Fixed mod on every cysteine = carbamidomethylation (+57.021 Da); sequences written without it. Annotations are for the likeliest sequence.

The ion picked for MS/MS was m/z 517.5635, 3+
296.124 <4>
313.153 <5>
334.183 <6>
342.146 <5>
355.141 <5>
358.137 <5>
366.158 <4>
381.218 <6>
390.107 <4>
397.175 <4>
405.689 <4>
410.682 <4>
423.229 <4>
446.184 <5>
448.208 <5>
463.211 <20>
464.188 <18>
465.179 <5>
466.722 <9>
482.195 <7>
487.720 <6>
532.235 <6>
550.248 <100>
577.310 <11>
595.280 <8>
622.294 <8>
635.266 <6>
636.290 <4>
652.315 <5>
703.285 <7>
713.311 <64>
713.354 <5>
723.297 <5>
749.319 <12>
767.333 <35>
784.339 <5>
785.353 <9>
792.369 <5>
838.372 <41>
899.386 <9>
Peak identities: {"463.211": "y4", "550.248": "y5", "713.311": "y6", "784.339": "y7", "899.386": "y8", "482.195": "b4", "595.280": "b5", "652.315": "b6", "767.333": "b7", "838.372": "b8", "446.184": "y4-NH3", "532.235": "y5-H2O", "464.188": "b4-H2O", "465.179": "b4-NH3", "635.266": "b6-NH3", "749.319": "b7-H2O", "410.682": "b8-H2O²⁺"}
Rank 1: ESHQIGDAYSNSDK
Probability: 99%
Modified residues: none; Calculated monoisotopic mass: 1549.6645 Da; Error: +2.7 ppm; Explained intensity: 73%; Bond coverage: 7 of 13; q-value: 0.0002; Protein match: Fin bud initiation factor homolog (FIBIN, Q8TAL6); Location: 122-135; Protein's organism: Homo sapiens; Precursor neutral mass: 1549.669 Da; Order not shown by the fragments: E1-Q4, N11-K14

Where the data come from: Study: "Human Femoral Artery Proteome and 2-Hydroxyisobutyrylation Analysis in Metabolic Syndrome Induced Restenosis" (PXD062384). Derived from Homo sapiens. Digest: trypsin. Which instrument? timsTOF Pro. Peaks come from MaxQuant's processed lists, in which most multiply charged fragments are given as 1+.